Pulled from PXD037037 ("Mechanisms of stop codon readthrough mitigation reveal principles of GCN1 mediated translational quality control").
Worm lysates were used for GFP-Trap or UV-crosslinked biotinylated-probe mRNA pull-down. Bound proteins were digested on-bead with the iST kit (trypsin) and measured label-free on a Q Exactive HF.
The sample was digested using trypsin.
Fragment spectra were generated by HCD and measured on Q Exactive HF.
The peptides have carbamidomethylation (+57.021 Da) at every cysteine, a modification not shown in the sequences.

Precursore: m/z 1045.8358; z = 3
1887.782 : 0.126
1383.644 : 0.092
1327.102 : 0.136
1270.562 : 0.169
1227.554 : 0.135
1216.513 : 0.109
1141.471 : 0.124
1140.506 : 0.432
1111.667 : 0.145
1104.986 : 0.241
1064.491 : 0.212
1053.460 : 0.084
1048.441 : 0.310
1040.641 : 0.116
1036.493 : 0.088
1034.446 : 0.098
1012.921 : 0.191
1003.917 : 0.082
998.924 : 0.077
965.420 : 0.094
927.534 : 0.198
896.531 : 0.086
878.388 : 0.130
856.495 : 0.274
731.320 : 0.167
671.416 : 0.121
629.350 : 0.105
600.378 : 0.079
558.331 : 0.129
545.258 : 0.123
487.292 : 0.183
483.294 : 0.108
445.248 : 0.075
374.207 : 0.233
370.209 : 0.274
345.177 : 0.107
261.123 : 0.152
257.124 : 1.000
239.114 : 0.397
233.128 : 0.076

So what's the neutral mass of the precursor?
Take the m/z, subtract 1.00728, multiply what remains by 3, and you get 3134.486 Da.

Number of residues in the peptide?
Residues: 28.

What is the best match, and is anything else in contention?
#1 KTDAEGEFSVYGEEDETHAIAPYLLITH, 0.99

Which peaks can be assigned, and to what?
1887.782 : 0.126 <b(17)>
1383.644 : 0.092 <b(25)++>
1327.102 : 0.136 <b(24)++>
1270.562 : 0.169 <b(23)++>
1227.554 : 0.135 <b(11)>
1216.513 : 0.109 <?>
1141.471 : 0.124 <?>
1140.506 : 0.432 <b(21)++>
1111.667 : 0.145 <?>
1104.986 : 0.241 <b(20)++>
1064.491 : 0.212 <b(10)>
1053.460 : 0.084 <?>
1048.441 : 0.310 <b(19)++>
1040.641 : 0.116 <?>
1036.493 : 0.088 <y(18)++>
1034.446 : 0.098 <?>
1012.921 : 0.191 <b(18)++>
1003.917 : 0.082 <b(18)-H2O++>
998.924 : 0.077 <?>
965.420 : 0.094 <b(9)>
927.534 : 0.198 <y(8)>
896.531 : 0.086 <?>
878.388 : 0.130 <b(8)>
856.495 : 0.274 <y(7)>
731.320 : 0.167 <b(7)>
671.416 : 0.121 <?>
629.350 : 0.105 <?>
600.378 : 0.079 <internal-PYLLI>
558.331 : 0.129 <?>
545.258 : 0.123 <b(5)>
487.292 : 0.183 <internal-PYLL>
483.294 : 0.108 <y(4)>
445.248 : 0.075 <internal-IAPY>
374.207 : 0.233 <internal-PYL>
370.209 : 0.274 <y(3)>
345.177 : 0.107 <b(3)>
261.123 : 0.152 <internal-PY>
257.124 : 1.000 <y(2)>
239.114 : 0.397 <y(2)-H2O>
233.128 : 0.076 <internal-PY-CO>

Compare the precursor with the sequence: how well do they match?
We calculate m/z 1045.8313, so the error is +4.3 ppm.

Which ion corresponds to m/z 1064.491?
m/z 1064.491 represents b(10), namely the first 10 residues (KTDAEGEFSV), charge 1+.

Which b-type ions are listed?
b3, b5, b7, b8, b9, b10, b11, b17, b18, b19, b20, b21, b23, b24 and b25.

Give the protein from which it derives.
Transthyretin-like protein 16 (ttr-16, P55955, Caenorhabditis elegans), residues 60 to 87.